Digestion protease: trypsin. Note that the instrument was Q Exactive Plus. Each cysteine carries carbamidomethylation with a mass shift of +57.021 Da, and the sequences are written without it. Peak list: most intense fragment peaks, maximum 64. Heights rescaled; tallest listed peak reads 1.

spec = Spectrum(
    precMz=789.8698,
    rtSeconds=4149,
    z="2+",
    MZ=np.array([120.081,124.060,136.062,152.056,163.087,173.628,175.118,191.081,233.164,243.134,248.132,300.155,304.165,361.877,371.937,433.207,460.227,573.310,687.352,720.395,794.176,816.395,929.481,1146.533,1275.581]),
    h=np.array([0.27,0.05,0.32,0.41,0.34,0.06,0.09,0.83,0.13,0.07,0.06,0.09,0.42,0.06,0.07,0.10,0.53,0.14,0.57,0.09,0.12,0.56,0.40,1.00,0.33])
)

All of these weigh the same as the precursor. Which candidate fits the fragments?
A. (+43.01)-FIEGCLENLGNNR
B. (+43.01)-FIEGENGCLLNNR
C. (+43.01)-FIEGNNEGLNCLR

Answer: A
The number of matched b and y ions is 11 for A, 6 for B and 6 for C.

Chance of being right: 90%
Fragment assignments: {"Imm-F": 120.081, "a1+": 163.087, "y1+": 175.118, "b1+": 191.081, "int. IE": 243.134, "int. IEG": 300.155, "b2+": 304.165, "b3+": 433.207, "y4+": 460.227, "y5+": 573.310, "y6+": 687.352, "y7+": 816.395, "y8+": 929.481, "y10+": 1146.533, "y11+": 1275.581}